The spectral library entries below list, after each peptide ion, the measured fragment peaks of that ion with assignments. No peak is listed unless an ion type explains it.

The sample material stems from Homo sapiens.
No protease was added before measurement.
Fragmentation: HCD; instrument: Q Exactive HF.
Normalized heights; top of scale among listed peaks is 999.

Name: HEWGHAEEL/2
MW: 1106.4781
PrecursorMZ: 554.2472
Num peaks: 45
84.045 104 E-H2O immonium
86.097 366 L/I immonium
102.056 350 E immonium
110.072 995 H immonium
132.102 404 y1
173.093 65 internal-AE-CO
195.088 30 internal-GH
201.088 161 internal-AE
209.103 66 internal-HA
231.098 52 internal-EE-CO
239.114 195 a2
241.082 116 internal-EE-H2O
243.135 703 y2-H2O
249.099 144 b2-H2O
259.093 130 internal-EE
261.146 114 y2
266.125 40 internal-GHA
267.109 426 b2
324.139 999 b5++
330.130 61 internal-AEE
338.147 34 internal-HAE
359.657 554 b6++
372.178 36 y3-H2O
381.168 115 internal-WGH
395.168 33 internal-GHAE
415.172 42 b7-H2O++
424.179 959 b7++
435.180 50 b3-H2O
452.204 66 internal-WGHA
453.190 37 b3
467.190 37 internal-HAEE
479.693 50 b8-H2O++
482.217 32 a4
488.700 546 b8++
492.201 47 b4-H2O
510.212 149 b4
545.243 83 p-H2O++
598.286 64 y5
619.276 132 a5
647.270 176 b5
655.305 43 y6
823.375 28 y7-H2O
841.387 84 y7
952.422 54 y8-H2O
970.424 41 y8
Estimated probability: 99%

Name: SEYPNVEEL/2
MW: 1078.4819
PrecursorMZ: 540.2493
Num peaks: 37
84.045 167 E-H2O immonium
86.097 938 L/I immonium
87.056 76 N immonium
102.056 576 E immonium
132.102 999 y1
136.076 555 Y immonium
184.108 56 internal-PN-CO
186.124 43 internal-NV-CO
189.087 277 a2
199.072 33 b2-H2O
201.124 49 internal-VE-CO
212.103 619 internal-PN
214.119 52 internal-NV
217.082 419 b2
229.119 116 internal-VE
231.098 54 internal-EE-CO
233.129 31 internal-YP-CO
241.082 148 internal-EE-H2O
243.134 804 y2-H2O
259.093 123 internal-EE
261.123 43 internal-YP
261.145 89 y2
311.172 442 internal-PNV
358.162 34 internal-VEE
372.177 49 y3-H2O
375.167 105 internal-YPN
380.146 109 b3
440.214 252 internal-PNVE
474.237 81 internal-YPNV
477.200 25 b4
569.257 100 internal-PNVEE
591.243 92 b5
662.315 50 a6
672.301 37 b6-H2O
690.310 152 b6
700.354 50 y6
819.354 29 b7
Estimated probability: 99%

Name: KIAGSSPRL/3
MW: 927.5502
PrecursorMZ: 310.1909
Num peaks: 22
70.066 206 P immonium
84.081 634 K-NH3 immonium
86.097 315 L/I immonium
101.108 33 a1
132.102 48 y1
193.132 301 y3++
225.160 39 b2-NH3
236.648 49 y4++
242.187 39 b2
271.176 60 y2-NH3
288.204 157 y2
296.197 39 b3-NH3
313.224 50 b3
342.251 47 a4
353.219 42 b4-NH3
368.230 64 y3-NH3
370.245 97 b4
385.256 999 y3
429.283 55 a5
439.267 166 b5-H2O
457.278 87 b5
472.289 159 y4
Estimated probability: 99%

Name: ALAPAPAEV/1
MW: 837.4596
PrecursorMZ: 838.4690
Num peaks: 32
70.066 39 P immonium
86.097 15 L/I immonium
141.102 60 internal-AP-CO
157.134 17 a2
169.098 249 internal-AP
185.129 81 b2
201.087 24 internal-AE
229.119 115 y2-H2O
240.135 140 internal-APA
247.130 107 y2
256.166 69 b3
266.151 42 internal-PAP
282.182 58 internal-LAP
298.140 299 internal-PAE
318.167 40 y3
325.224 23 a4
337.188 100 internal-APAP
353.219 93 b4
369.179 30 internal-APAE
396.261 59 a5
397.209 48 y4-H2O
406.246 14 b5-H2O
415.219 999 y4
424.257 82 b5
466.231 133 internal-PAPAE
486.257 60 y5
493.315 13 a6
521.308 17 b6
565.300 15 y6-H2O
583.310 287 y6
592.346 13 b7
654.346 58 y7
Estimated probability: 99%

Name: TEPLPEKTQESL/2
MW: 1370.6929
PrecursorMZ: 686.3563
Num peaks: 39
101.071 18 Q immonium
102.056 11 E immonium
132.102 47 y1
183.150 631 internal-PL-CO
201.124 29 y2-H2O
203.103 286 a2
211.144 387 internal-PL
219.134 72 y2
227.103 38 internal-EP
230.114 14 internal-TQ
231.098 288 b2
310.140 14 b3-H2O
328.150 99 b3
330.167 12 y3-H2O
355.197 82 internal-PEK
359.157 12 internal-TQE
413.240 26 a4
423.225 11 b4-H2O
437.240 13 internal-EPLP
441.236 38 b4
456.247 24 internal-PEKT
457.236 12 y8-H2O++
466.241 354 y8++
476.234 11 y4
487.249 12 internal-EKTQ
522.783 28 y9++
565.335 17 internal-PLPEK
571.311 71 y10++
577.286 14 y5
584.305 60 internal-PEKTQ
705.380 59 y6
713.347 144 internal-PEKTQE
834.418 34 y7
913.463 88 y8-H2O
914.451 29 y8-NH3
931.474 999 y8
1044.561 41 y9
1141.610 160 y10
1153.576 11 b10
Estimated probability: 99%